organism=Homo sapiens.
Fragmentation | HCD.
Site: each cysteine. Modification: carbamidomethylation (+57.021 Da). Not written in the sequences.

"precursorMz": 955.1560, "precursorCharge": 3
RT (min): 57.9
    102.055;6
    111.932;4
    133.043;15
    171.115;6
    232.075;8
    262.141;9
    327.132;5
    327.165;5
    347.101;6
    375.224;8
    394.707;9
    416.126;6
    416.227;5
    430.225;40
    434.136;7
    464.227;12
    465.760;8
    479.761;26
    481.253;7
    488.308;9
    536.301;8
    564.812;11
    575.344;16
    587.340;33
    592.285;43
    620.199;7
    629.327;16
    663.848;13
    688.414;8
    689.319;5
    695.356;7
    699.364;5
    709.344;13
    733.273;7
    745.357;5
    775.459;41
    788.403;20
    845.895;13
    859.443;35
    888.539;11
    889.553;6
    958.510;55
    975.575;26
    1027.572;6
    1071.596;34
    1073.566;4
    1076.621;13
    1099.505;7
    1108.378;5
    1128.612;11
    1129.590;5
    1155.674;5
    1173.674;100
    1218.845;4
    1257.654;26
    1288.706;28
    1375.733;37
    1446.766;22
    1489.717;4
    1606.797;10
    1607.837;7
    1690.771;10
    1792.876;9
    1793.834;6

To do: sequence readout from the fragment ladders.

The precursor is at m/z 955.1560, its charge is 3+, and its neutral mass is 2862.446 Da.

y ladder (C-terminus first), start = water + proton (19.018):
y2 262.141: +243.123 = a mass that would fit D + K, or R + S
y3 375.224: +113.083 = L/I
y4 488.308: +113.084 = L/I
y5 575.344: +87.036 = S
y6 688.414: +113.070 = L/I
y7 775.459: +87.045 = S
y8 888.539: +113.080 = L/I
y9 975.575: +87.036 = S
y10 1076.621: +101.046 = T
y11 1173.674: +97.053 = P
y12 1288.706: +115.032 = D
y13 1375.733: +87.027 = S
y14 1446.766: +71.033 = A
y15 1606.797: +160.031 = C(+57.02)
y ion 1792.876: +186.079 = a mass that would fit W, or A + D, or E + G
Last y ion to whole peptide (MH+): 1070.58 = a gap of unknown composition

b series read N-terminus first; origin at a proton (1.007):
b ion 327.165: +326.158 = a gap of unknown composition
b ion 464.227: +137.062 = H
b ion 592.285: +128.058 = Q
b ion 788.403: +196.118 = a mass that would fit P + V
b ion 859.443: +71.040 = A
b ion 958.510: +99.067 = V
b ion 1071.596: +113.086 = L/I
b ion 1128.612: +57.016 = G
b ion 1257.654: +129.042 = E
b ion 1690.771: +433.117 = a gap of unknown composition

The steps fix <326.158>HQ<196.118>AVLGECASDPTSLSLSLL<243.123>, where a mass stands for residues that they leave open. I and L are not distinguished.

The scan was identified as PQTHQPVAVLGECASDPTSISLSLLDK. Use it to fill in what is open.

326.158 Da is PQT, whose residues add up to 326.159.
196.118 Da is PV, whose residues add up to 196.121.
243.123 Da is DK, whose residues add up to 243.122.
Its calculated mass is 2862.443 Da, and the precursor gives 2862.446.

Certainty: 99%
What each peak is:
102.06	imm. E
133.04	imm. C(cam)
171.12	internal VA
232.08	internal CA
262.14	y2
327.17	b3
347.10	internal GEC
375.22	y3
394.71	b7^2
430.23	b8^2
434.14	internal CASD
464.23	b4
479.76	b9^2
488.31	y4
536.30	b10^2
564.81	b11^2
575.34	y5
587.34	y11^2
592.29	b5
629.33	b12^2
688.41	y6
709.34	b13^2
775.46	y7
788.40	b7
845.90	b16^2
859.44	b8
888.54	y8
958.51	b9
975.58	y9
1071.60	b10
1076.62	y10
1128.61	b11
1155.67	y11-H2O
1173.67	y11
1257.65	b12
1288.71	y12
1375.73	y13
1446.77	y14
1606.80	y15
1690.77	b16
1792.88	y17